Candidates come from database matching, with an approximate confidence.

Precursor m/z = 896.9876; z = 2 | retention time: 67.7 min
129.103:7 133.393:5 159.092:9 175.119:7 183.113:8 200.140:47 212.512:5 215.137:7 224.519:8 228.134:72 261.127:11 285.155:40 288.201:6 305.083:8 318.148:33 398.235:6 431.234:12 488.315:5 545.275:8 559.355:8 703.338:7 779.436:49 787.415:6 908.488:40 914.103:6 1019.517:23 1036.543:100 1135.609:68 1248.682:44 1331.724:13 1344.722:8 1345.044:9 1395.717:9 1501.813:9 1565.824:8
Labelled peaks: [(175.119, "y1 +R"), (288.201, "y2 +I"), (488.315, "y4 +TV"), (559.355, "y5 +A"), (779.436, "y7 +GY"), (908.488, "y8 +E"), (1036.543, "y9 +Q"), (1135.609, "y10 +V"), (1248.682, "y11 +L"), (1395.717, "y12 +M[+15.9949]"), (1565.824, "y14 +GL"), (228.134, "b2 +NI"), (285.155, "b3 +G"), (398.235, "b4 +L"), (545.275, "b5 +M[+15.9949]"), (1019.517, "y9-NH3"), (1331.724, "y12-CH4SO"), (200.140, "a2"), (261.127, "internal LM[+15.9949]"), (318.148, "internal GLM[+15.9949]"), (431.234, "internal IGLM[+15.9949]")]
Putative IDs:
#1 NIGLM[+15.9949]LVQEGYATVIR (very high)
Modified residues: oxidation on M5 | Monoisotopic mass: 1791.9553 Da | Precursor mass error: +3.0 ppm | Matched intensity: 85% | Backbone bonds with an ion: 12 of 15 | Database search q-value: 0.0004 | Protein: Probable endonuclease LCL3 (SMACR_05033, A0A8S9A2R0) | Protein positions: 406-421 | Taxon: Sordaria macrospora | Order not shown by the fragments: N1-I2, G10-Y11, T13-V14

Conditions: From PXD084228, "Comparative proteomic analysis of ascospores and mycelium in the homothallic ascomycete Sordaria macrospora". The sample material stems from Sordaria macrospora. Conditions of this sample: genotype: wild type; medium: SWG medium. The sample was digested using trypsin. Note that the data were acquired on Q Exactive HF with HCD fragmentation.